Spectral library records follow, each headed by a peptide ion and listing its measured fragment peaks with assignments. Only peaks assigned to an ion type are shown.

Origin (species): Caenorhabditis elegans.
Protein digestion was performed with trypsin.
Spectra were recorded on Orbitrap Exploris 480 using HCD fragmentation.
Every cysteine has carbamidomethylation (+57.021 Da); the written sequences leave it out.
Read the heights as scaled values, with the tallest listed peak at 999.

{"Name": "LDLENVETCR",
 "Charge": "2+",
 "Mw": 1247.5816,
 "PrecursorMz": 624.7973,
 "peaks": [[175.118,105,"y1+"],[201.122,265,"a2+"],[213.087,27,"internal ET-H2O"],[215.138,144,"internal LE-CO"],[229.117,532,"b2+"],[231.097,38,"internal ET"],[243.133,156,"internal LE"],[244.091,31,"internal EN"],[318.122,29,"y2-NH3+"],[335.147,59,"y2+"],[342.200,149,"b3+"],[343.159,41,"internal ENV"],[357.177,106,"internal LEN"],[358.161,73,"internal DLE"],[436.196,307,"y3+"],[443.245,29,"a4+"],[456.242,39,"internal LENV"],[471.244,53,"b4+"],[510.740,26,"y8++"],[547.228,67,"y4-H2O+"],[565.237,785,"y4+"],[664.304,393,"y5+"],[667.322,28,"b6-NH3+"],[761.327,95,"y6-NH3+"],[778.346,999,"y6+"],[889.377,87,"y7-H2O+"],[907.389,676,"y7+"],[1020.468,339,"y8+"],[1135.503,296,"y9+"]]}
Confidence in the match: firm

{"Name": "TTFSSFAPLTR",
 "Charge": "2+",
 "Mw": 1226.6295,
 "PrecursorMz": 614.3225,
 "peaks": [[120.080,999,"F immonium"],[175.106,320,"a2+"],[185.092,193,"b2-H2O+"],[203.101,361,"b2+"],[207.112,193,"internal FS-CO"],[235.106,101,"internal FS"],[332.160,180,"b3-H2O+"],[387.216,47,"y7-H2O++"],[469.276,96,"y4-NH3+"],[486.303,429,"y4+"],[557.339,282,"y5+"],[704.404,351,"y6+"],[791.437,612,"y7+"],[878.469,748,"y8+"],[1007.531,59,"y9-H2O+"],[1025.538,621,"y9+"]]}
Confidence in the match: firm

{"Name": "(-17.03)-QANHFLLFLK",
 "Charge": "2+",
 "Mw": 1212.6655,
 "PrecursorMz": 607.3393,
 "peaks": [[120.080,999,"F immonium"],[129.101,664,"y1-H2O+"],[130.085,550,"y1-NH3+"],[147.111,560,"y1+"],[581.241,443,"b5+"],[633.423,555,"y5+"],[694.331,563,"b6+"],[807.416,925,"b7+"],[954.481,628,"b8+"]]}
Confidence in the match: firm

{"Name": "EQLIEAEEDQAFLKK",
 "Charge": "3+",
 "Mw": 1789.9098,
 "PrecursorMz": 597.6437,
 "peaks": [[120.080,111,"F immonium"],[129.101,591,"y1-H2O+"],[130.085,129,"y1-NH3+"],[147.112,382,"y1+"],[173.091,279,"internal EA-CO"],[199.179,678,"internal LI-CO"],[201.086,138,"internal EA"],[215.138,257,"internal IE-CO"],[227.173,256,"internal LI"],[240.097,999,"b2-H2O+"],[241.081,123,"b2-NH3+"],[243.133,378,"internal IE"],[258.107,376,"b2+"],[275.206,226,"y2+"],[353.181,684,"b3-H2O+"],[388.287,123,"y3+"],[535.361,171,"y4+"],[554.285,184,"y9++"],[589.806,350,"y10++"],[606.393,306,"y5+"],[645.322,570,"y11-H2O++"],[654.325,428,"y11++"],[654.829,597,"y11++ isotope"],[710.862,329,"y12++"],[849.472,423,"y7+"],[978.528,330,"y8+"],[1107.549,258,"y9+"],[1178.606,400,"y10+"],[1307.654,214,"y11+"]]}
Confidence in the match: firm

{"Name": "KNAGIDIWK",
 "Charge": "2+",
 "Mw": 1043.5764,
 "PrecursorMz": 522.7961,
 "peaks": [[129.102,577,"y1-H2O+"],[130.086,142,"y1-NH3+"],[147.112,222,"y1+"],[159.092,182,"W immonium"],[226.120,84,"b2-NH3+"],[329.180,302,"y5-NH3++"],[333.190,144,"y2+"],[440.734,256,"b8-H2O++"],[449.739,253,"b8++"],[514.272,305,"precursor-NH3++"],[674.380,999,"y5+"],[712.390,83,"b7+"],[731.398,108,"y6+"],[802.443,149,"y7+"],[898.475,76,"b8+"],[916.484,221,"y8+"]]}
Confidence in the match: firm

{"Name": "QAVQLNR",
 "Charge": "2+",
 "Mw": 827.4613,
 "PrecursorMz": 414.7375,
 "peaks": [[158.093,89,"y1-NH3+"],[172.107,152,"a2+"],[175.118,480,"y1+"],[182.091,330,"b2-H2O+"],[183.075,75,"b2-NH3+"],[200.102,121,"b2+"],[228.134,111,"internal VQ"],[265.653,61,"y4++"],[272.134,81,"y2-NH3+"],[282.144,112,"b3-NH3+"],[289.161,197,"y2+"],[299.170,81,"b3+"],[402.244,518,"y3+"],[405.731,999,"precursor-H2O++"],[512.292,70,"y4-H2O+"],[513.272,266,"y4-NH3+"],[530.300,663,"y4+"],[629.369,562,"y5+"],[700.405,205,"y6+"]]}
Confidence in the match: firm